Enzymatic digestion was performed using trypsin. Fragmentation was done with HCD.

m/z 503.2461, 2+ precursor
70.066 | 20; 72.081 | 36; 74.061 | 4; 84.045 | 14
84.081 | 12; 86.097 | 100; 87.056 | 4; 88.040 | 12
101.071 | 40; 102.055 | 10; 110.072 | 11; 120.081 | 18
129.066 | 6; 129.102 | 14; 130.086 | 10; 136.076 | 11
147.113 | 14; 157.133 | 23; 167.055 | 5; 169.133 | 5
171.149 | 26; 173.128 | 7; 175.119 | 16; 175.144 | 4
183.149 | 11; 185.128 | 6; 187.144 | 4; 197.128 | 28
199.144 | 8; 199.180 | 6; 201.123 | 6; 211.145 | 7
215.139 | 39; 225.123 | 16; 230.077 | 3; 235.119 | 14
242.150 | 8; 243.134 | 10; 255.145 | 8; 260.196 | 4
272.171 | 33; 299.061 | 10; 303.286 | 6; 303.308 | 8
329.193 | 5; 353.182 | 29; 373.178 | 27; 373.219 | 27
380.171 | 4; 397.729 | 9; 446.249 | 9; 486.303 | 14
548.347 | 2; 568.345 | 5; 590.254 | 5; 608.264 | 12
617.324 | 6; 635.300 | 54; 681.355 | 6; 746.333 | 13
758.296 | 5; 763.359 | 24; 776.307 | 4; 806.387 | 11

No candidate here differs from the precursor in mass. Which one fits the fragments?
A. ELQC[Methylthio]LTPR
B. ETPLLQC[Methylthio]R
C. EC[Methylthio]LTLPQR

A

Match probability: 99%
Annotated peaks:
70.066  immonium P
74.061  immonium T
84.045  immonium E-H2O
86.097  immonium L/I
101.071  immonium Q
102.055  a1
175.119  y1
215.139  a2
225.123  b2-H2O
242.150  int. LQ
243.134  b2
255.145  y2-NH3
272.171  y2
353.182  b3-H2O
373.178  y6-H2O^2
373.219  y3
486.303  y4
635.300  y5
746.333  y6-NH3
763.359  y6